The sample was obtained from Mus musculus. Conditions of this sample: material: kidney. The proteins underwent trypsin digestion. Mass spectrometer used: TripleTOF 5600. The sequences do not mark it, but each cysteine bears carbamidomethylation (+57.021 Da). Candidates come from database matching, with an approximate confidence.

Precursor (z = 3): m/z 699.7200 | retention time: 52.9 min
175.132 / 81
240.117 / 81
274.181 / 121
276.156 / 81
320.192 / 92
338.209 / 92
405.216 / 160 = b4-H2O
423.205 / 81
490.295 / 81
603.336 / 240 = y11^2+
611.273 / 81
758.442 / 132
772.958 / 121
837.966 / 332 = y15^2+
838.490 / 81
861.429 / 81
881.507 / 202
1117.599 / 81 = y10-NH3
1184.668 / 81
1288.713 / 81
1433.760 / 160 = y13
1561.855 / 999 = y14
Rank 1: [Gln->pyro-Glu]-QPLTIQEVAPRPVGPQEVR
Probability: 60%